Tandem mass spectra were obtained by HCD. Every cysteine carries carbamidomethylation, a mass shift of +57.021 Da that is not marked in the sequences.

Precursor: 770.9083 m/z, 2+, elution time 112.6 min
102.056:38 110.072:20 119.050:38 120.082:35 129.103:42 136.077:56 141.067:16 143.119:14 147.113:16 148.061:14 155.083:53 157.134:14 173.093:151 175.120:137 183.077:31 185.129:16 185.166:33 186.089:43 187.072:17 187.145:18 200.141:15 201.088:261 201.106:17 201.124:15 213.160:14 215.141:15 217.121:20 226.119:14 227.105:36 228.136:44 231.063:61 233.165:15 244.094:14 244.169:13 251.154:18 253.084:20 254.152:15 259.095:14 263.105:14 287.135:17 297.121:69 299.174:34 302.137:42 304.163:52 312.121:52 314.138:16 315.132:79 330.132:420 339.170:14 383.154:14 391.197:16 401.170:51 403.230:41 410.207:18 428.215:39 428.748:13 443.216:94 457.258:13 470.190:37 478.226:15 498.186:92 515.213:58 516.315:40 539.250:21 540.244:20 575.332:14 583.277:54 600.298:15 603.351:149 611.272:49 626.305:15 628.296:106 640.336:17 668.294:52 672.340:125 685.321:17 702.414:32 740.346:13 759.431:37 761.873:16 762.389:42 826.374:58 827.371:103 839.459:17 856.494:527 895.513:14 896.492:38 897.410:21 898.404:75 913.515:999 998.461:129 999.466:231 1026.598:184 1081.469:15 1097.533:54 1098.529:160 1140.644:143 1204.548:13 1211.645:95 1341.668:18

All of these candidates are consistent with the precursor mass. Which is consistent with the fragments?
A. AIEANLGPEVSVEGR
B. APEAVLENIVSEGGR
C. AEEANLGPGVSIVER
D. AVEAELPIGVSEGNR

AEEANLGPGVSIVER, listed as C.

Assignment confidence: 0.99
Peak identities: y1 = 175.12; y2 = 304.16; y3 = 403.23; y4 = 516.32; y5 = 603.35; y6 = 702.41; y7 = 759.43; y8 = 856.49; y8++ = 428.75; y9 = 913.52; y9++ = 457.26; y10 = 1026.60; y11 = 1140.64; b2 = 201.09; b3 = 330.13; b4 = 401.17; b5 = 515.21; b6 = 628.30; b7 = 685.32; y2-NH3 = 287.14; y8-NH3 = 839.46; y9-H2O = 895.51; y9-NH3 = 896.49; b2-H2O = 183.08; b3-H2O = 312.12; b4-H2O = 383.15; b5-NH3 = 498.19; b6-NH3 = 611.27; b7-NH3 = 668.29; a2 = 173.09; a3 = 302.14; a6 = 600.30; p-NH3++ = 762.39; internal GP = 155.08; internal IV-CO = 185.17; internal AN = 186.09; internal NL-CO = 200.14; internal SI = 201.12; internal IV = 213.16; internal NL = 228.14; internal PGV = 254.15; internal EE = 259.10; internal EAN-H2O = 297.12; internal ANL = 299.17; internal EAN = 315.13; internal EANL = 428.22; immonium E = 102.06